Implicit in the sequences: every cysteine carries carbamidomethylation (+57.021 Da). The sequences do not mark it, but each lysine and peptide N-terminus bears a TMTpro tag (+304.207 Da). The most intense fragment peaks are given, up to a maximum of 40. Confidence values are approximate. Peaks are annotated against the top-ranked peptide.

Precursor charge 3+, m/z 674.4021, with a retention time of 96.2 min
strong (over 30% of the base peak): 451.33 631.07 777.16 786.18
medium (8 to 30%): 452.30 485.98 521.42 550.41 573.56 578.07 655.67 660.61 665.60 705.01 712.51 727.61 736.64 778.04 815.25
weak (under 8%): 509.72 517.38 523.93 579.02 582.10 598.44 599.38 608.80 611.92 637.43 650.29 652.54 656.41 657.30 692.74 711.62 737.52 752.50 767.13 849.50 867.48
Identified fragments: 451.33 = y(1); 550.41 = y(2); 637.43 = y(3); 752.50 = y(4); 867.48 = y(5); 517.38 = b(2); 485.98 = b(6)++; 521.42 = b(7)++; 578.07 = b(8)++; 736.64 = b(11)++; 786.18 = b(12)++; 849.50 = y(5)-H2O; 727.61 = b(11)-H2O++; 777.16 = b(12)-H2O++; 452.30 = y(1) isotope
Call: VLPWLGAIDDSVK
Reliability: 90%
Could also be: none close
PTMs: only the fixed ones
Elemental formula: C82[13C]14H155N17[15N]4O25
Mass error: -0.5 ppm
Matched intensity: 60%
Bond coverage: 8 of 12
From protein: TATA-binding protein-associated factor 172 (BTAF1, O14981)
Taxon: Homo sapiens
Stretches of unproven order: V1-L2, P3-G6

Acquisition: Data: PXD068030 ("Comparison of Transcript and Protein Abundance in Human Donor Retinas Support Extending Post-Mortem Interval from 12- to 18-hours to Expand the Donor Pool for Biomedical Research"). Source species: Homo sapiens. Sample conditions: material: retina (macular punch inferior to fovea); mixed in multiplex: post-mortem interval 12 h and 18 h, 7 donors; fraction: high pH fraction 33% acetonitrile. The protease here was trypsin. The instrument in this experiment was Orbitrap Eclipse; ions were fragmented by CID. Expect fragment mass errors of up to 0.5 m/z.